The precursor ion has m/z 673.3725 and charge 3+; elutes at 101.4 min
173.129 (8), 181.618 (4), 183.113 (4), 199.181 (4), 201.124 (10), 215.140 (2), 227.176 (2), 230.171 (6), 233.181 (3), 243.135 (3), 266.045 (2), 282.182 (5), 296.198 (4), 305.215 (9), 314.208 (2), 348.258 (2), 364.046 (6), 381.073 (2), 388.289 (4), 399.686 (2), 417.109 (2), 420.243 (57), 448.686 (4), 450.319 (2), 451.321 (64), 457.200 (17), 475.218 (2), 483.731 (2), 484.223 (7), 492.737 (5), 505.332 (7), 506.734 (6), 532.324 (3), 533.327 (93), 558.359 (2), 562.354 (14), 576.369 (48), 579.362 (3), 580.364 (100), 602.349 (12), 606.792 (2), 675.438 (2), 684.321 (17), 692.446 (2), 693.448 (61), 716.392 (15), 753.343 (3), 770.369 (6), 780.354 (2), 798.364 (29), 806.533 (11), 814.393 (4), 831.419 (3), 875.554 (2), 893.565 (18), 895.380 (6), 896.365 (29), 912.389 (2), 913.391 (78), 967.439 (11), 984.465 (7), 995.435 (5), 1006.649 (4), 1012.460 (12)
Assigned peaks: y1 +K[TMTpro] 451.321; y2 +E 580.364; y3 +L 693.448; y4 +L 806.533; y5 +S 893.565; y6 +L 1006.649; b1 +[TMTpro]-D 420.243; b2 +I 533.327; b3 +C[Trioxidation] 684.321; b4 +N 798.364; b5 +D 913.391; b6 +V 1012.460; y2-H2O 562.354; y3-H2O 675.438; y5-H2O 875.554; b4-H2O 780.354; b5-H2O 895.380; b5-NH3 896.365; b6-NH3 995.435; a2 505.332; a4 770.369; a6 984.465; int. LS-CO 173.129; int. LS-H2O 183.113; int. LL-CO 199.181; int. LS 201.124; int. LE-CO 215.140; int. LL 227.176; int. LE 243.135; int. C[Trioxidation]N 266.045; int. LSL-H2O 296.198; int. LSL 314.208; int. C[Trioxidation]ND 381.073; tag ion 305.215
Proposed peptide: [TMTpro]-DIC[Trioxidation]NDVLSLLEK[TMTpro]
Estimated probability: 90%
Mods: a TMTpro tag on the N-terminus, trioxidation on C3 and a TMTpro tag on K12; Precursor error: +2.9 ppm; Backbone bonds with an ion: 11 of 11; Protein: 14-3-3 protein zeta/delta (Ywhaz, P63101); Residues: 92-103; Protein's organism: Mus musculus

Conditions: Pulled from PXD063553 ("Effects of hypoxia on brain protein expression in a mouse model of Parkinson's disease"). Taxonomy: Mus musculus. Experimental condition: strain: C57BL/6J; material: substantia nigra; extract: phosphopeptide enrichment (Fe-NTA); method: TMTpro multiplex, Orbitrap LC-MS/MS; mixed conditions: alpha-synuclein monomer or preformed fibril injection, normoxia (21% oxygen) or hypoxia (11% oxygen). Cleavage enzyme: trypsin. Fragmented using HCD.